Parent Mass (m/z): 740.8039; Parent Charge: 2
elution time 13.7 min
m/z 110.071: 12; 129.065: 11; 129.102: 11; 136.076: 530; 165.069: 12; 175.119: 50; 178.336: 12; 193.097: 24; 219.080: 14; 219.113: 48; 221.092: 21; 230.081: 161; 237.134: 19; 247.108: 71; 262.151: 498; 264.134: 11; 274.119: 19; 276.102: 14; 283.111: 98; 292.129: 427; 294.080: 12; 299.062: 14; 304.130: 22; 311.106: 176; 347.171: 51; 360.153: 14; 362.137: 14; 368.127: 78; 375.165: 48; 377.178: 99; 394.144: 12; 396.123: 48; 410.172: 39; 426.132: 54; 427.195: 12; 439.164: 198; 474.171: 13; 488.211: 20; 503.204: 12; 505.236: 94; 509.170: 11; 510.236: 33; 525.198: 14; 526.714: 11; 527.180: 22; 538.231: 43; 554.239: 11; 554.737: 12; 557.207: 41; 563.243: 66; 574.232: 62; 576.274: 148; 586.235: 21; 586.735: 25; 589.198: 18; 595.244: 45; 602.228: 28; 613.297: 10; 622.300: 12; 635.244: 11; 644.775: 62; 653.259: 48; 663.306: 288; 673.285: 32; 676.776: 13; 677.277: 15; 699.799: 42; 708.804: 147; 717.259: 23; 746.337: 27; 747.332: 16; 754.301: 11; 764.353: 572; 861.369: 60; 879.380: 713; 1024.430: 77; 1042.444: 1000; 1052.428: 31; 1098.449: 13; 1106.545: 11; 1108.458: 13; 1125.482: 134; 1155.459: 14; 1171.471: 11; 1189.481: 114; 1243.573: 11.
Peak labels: 1042.444 y9, 879.380 y8, 764.353 y7, 136.076 imm Y, 262.151 y2, 292.129 b3, 663.306 y6, 439.164 b4, 311.106 YM[+15.9949] internal, 576.274 y5, 708.804 p-CH4SO++, 1125.482 y10-CH4SO, 1189.481 y10, 377.178 y3, 283.111 YM[+15.9949]-CO internal, 505.236 y4, 368.127 GYM[+15.9949] internal, 1024.430 y9-H2O, 563.243 y10-CH4SO++, 574.232 a5, 644.775 y11-CH4SO++, 861.369 y8-H2O, 426.132 M[+15.9949]YD internal, 175.119 y1, 375.165 b4-CH4SO, 653.259 b6-CH4SO, 595.244 y10++, 538.231 b5-CH4SO, 602.228 b5, 746.337 y7-H2O, 586.735 y10-NH3++, 193.097 GY-CO internal, 717.259 b6, 527.180 M[+15.9949]YDT internal, 586.235 y10-H2O++, 221.092 GY internal, 488.211 y4-NH3, 274.119 b3-H2O, 589.198 YM[+15.9949]YD internal, 747.332 y7-NH3, 677.277 y11++ M+1, 360.153 y3-NH3, 1155.459 b11-CH4SO, 676.776 y11++, 474.171 YM[+15.9949]Y internal, 129.065 b2, 264.134 a3, 1171.471 y10-H2O, 754.301 b7-CH4SO
ID: AGYM[+15.9949]YDTSAQDSR
Estimated confidence: 99%
Modified residues: oxidation on M4 | Share of listed intensity explained: 87% | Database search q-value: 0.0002 | Source protein: Long-chain fatty acid transport protein (VC_1043, Q9KT62)

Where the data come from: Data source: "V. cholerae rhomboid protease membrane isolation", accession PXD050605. Taxonomy: Vibrio cholerae O1 biovar El Tor str. N16961. Sample details: strain: N16961; material: membrane fraction; fraction: gel band 10. The proteins had been digested by trypsin. Spectrometer: Orbitrap Fusion Lumos.